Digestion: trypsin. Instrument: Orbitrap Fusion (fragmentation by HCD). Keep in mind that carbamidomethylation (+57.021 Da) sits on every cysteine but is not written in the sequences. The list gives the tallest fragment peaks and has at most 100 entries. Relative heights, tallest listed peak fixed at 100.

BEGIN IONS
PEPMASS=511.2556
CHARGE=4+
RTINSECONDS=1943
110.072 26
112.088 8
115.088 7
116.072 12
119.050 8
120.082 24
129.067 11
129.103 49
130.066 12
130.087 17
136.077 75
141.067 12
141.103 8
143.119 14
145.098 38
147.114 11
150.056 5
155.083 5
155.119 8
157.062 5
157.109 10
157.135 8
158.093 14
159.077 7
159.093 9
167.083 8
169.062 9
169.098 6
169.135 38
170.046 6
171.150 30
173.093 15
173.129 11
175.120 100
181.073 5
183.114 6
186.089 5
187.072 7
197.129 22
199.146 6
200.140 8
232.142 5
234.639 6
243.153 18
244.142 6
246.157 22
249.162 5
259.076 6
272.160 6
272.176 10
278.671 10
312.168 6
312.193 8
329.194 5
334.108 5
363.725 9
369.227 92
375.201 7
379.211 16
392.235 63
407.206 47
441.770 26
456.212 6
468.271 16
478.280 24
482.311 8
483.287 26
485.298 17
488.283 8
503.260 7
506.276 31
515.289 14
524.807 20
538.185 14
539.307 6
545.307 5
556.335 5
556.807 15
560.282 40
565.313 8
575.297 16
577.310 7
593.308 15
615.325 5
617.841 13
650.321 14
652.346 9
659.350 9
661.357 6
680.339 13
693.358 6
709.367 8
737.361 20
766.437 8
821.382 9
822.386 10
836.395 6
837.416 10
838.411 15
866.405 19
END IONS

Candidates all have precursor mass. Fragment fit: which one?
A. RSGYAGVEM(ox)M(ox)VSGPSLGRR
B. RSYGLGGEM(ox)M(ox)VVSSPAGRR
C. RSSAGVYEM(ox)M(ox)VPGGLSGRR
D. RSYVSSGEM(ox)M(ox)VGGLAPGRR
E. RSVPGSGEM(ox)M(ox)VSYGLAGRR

Option D: RSYVSSGEM(ox)M(ox)VGGLAPGRR. Matches among the b and y ions: 4 for A, 7 for B, 3 for C, 17 for D and 3 for E.

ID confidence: 99%
Identified fragments:
- 175.120: y1
- 130.087: y3³⁺
- 485.298: y4
- 243.153: y4²⁺
- 556.335: y5
- 278.671: y5²⁺
- 363.725: y7²⁺
- 392.235: y8²⁺
- 441.770: y9²⁺
- 515.289: y10²⁺
- 244.142: b2
- 407.206: b3
- 506.276: b4
- 593.308: b5
- 680.339: b6
- 737.361: b7
- 866.405: b8
- 157.109: y1-H2O
- 158.093: y1-NH3
- 468.271: y4-NH3
- 234.639: y4-NH3²⁺
- 539.307: y5-NH3
- 766.437: y8-NH3
- 483.287: y10-CH4SO²⁺
- 575.297: b5-H2O
- 379.211: a3
- 478.280: a4
- 565.313: a5
- 652.346: a6
- 709.367: a7
- 838.411: a8
- 334.108: int(GEM(ox))
- 112.088: imm(R-NH3)
- 136.077: imm(Y)